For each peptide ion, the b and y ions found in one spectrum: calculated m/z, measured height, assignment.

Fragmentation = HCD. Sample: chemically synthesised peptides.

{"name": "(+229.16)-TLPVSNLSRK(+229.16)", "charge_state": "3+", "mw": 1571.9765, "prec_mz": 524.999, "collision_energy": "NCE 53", "masses": [310.208, 331.218, 366.750, 376.276, 444.302, 467.288, 541.355, 565.348, 619.409, 640.423, 727.455, 841.498, 933.568, 1129.689], "heights": [2, 76, 1, 38, 100, 1, 5, 5, 1, 9, 6, 2, 2, 4], "ion": ["y3++", "b1+", "y4++", "y1+", "b2+", "y6++", "b3+", "y8++", "y3+", "b4+", "b5+", "b6+", "y6+", "y8+"]}

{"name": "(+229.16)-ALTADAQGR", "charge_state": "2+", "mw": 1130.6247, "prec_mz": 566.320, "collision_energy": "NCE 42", "masses": [175.119, 232.140, 301.207, 360.199, 414.291, 431.236, 515.339, 546.263, 586.376, 617.300, 701.403, 718.348, 772.440, 831.432, 900.499], "heights": [31, 8, 38, 5, 21, 100, 18, 6, 13, 6, 73, 12, 14, 15, 4], "ion": ["y1+", "y2+", "b1+", "y3+", "b2+", "y4+", "b3+", "y5+", "b4+", "y6+", "b5+", "y7+", "b6+", "y8+", "b7+"]}

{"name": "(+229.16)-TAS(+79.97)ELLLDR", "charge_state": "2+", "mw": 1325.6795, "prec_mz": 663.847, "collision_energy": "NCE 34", "masses": [175.119, 290.146, 331.218, 402.255, 403.230, 516.314, 629.398, 698.296, 758.441, 811.380, 924.464, 1037.548, 1152.575], "heights": [100, 9, 18, 13, 13, 14, 18, 4, 12, 11, 7, 3, 4], "ion": ["y1+", "y2+", "b1+", "b2+", "y3+", "y4+", "y5+", "b4+", "y6+", "b5+", "b6+", "b7+", "b8+"]}

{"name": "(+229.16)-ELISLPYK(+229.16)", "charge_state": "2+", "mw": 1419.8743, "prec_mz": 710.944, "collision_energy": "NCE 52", "masses": [359.213, 376.276, 472.297, 539.339, 585.381, 636.392, 672.413], "heights": [100, 21, 48, 7, 17, 12, 9], "ion": ["b1+", "y1+", "b2+", "y2+", "b3+", "y3+", "b4+"]}

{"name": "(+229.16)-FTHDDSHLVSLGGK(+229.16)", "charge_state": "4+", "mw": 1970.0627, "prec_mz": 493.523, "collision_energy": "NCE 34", "masses": [188.642, 217.152, 245.663, 302.205, 308.176, 357.168, 365.690, 376.276, 377.239, 394.863, 423.203, 427.886, 433.297, 456.896, 466.719, 478.286, 490.319, 535.249, 591.791, 603.403, 615.345, 641.325, 684.841, 690.435, 730.372, 789.503, 845.399, 932.431], "heights": [1, 4, 2, 1, 2, 11, 2, 15, 2, 6, 6, 2, 22, 10, 7, 5, 100, 79, 23, 12, 2, 5, 4, 32, 3, 3, 8, 11], "ion": ["y1++", "y2++", "y3++", "y4++", "b3++", "b7+++", "b4++", "y1+", "b1+", "b8+++", "b5++", "b9+++", "y2+", "b10+++", "b6++", "b2+", "y3+", "b7++", "b8++", "y4+", "b3+", "b9++", "b10++", "y5+", "b4+", "y6+", "b5+", "b6+"]}

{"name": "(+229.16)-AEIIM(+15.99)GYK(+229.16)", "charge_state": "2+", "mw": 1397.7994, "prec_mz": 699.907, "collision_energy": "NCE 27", "masses": [301.207, 376.276, 430.250, 539.339, 543.334, 596.361, 656.418, 743.396, 803.453, 856.480, 969.564, 1023.538, 1098.607], "heights": [69, 60, 95, 31, 100, 73, 93, 59, 50, 64, 56, 44, 24], "ion": ["b1+", "y1+", "b2+", "y2+", "b3+", "y3+", "b4+", "y4+", "b5+", "y5+", "y6+", "b7+", "y7+"]}

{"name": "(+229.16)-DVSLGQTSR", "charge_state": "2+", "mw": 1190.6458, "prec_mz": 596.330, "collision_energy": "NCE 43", "masses": [175.119, 246.132, 262.151, 345.197, 363.199, 444.266, 491.257, 531.298, 548.279, 644.382, 661.363, 701.403, 748.395, 829.462, 847.463, 930.509], "heights": [74, 2, 18, 100, 11, 42, 5, 86, 16, 45, 11, 51, 28, 36, 78, 3], "ion": ["y1+", "y4++", "y2+", "b1+", "y3+", "b2+", "y4+", "b3+", "y5+", "b4+", "y6+", "b5+", "y7+", "b6+", "y8+", "b7+"]}

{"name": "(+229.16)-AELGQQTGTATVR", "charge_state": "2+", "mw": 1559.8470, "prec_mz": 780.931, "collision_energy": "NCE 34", "masses": [175.119, 274.187, 301.207, 375.235, 430.250, 446.272, 543.334, 547.320, 600.355, 604.341, 705.389, 728.414, 833.448, 856.473, 957.520, 961.506, 1014.542, 1018.528, 1115.589, 1131.612, 1186.627, 1260.654, 1287.674, 1386.743], "heights": [73, 9, 52, 7, 100, 9, 44, 3, 20, 15, 17, 34, 14, 24, 13, 9, 7, 43, 10, 32, 9, 25, 9, 10], "ion": ["y1+", "y2+", "b1+", "y3+", "b2+", "y4+", "b3+", "y5+", "b4+", "y6+", "y7+", "b5+", "y8+", "b6+", "b7+", "y9+", "b8+", "y10+", "b9+", "y11+", "b10+", "y12+", "b11+", "b12+"]}